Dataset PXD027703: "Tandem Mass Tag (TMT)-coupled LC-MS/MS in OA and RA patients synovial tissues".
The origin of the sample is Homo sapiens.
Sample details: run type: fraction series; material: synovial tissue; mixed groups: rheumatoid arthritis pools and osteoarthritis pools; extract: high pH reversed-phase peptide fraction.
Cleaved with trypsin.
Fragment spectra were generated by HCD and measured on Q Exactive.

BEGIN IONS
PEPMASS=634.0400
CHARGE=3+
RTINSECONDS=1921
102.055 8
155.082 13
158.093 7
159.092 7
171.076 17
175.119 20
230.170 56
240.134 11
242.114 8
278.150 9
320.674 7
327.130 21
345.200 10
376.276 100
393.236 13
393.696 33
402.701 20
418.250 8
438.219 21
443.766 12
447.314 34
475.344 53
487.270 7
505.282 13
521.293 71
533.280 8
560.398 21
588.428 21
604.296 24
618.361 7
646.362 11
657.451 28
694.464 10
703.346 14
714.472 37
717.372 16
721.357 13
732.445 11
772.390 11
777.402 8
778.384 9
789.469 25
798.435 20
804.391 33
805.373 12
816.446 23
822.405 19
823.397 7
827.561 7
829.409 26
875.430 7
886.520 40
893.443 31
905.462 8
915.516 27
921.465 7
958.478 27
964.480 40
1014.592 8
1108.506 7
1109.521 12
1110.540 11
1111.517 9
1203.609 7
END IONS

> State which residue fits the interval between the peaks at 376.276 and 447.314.
A residue mass of 71.037, that of alanine (A), matches the observed gap of 71.038.

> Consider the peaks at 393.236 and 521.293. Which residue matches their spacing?
A residue mass of 128.059, that of glutamine (Q), matches the observed gap of 128.057.

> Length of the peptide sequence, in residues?
Peptide length = 14 residues.

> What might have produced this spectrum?
1. [TMT6plex]-YQPPTVVPGGDLAK[TMT6plex]	0.99

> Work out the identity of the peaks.
376.276 [y1]; 447.314 [y2]; 560.398 [y3]; 732.445 [y5]; 789.469 [y6]; 886.520 [y7]; 443.766 [y7++]; 393.236 [b1]; 521.293 [b2]; 816.446 [b5]; 915.516 [b6]; 1014.592 [b7]; 798.435 [b5-H2O]; 327.130 [internal PGGD]; 230.170 [tag ion]

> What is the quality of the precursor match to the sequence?
Using the theoretical m/z of 634.0363, one obtains an error of +5.8 ppm.

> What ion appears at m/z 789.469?
It is y6 at m/z 789.469: the last 6 residues (GGDLAK), charge 1+.

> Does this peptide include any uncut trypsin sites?
No.

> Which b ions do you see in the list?
b1, b2, b5, b6 and b7.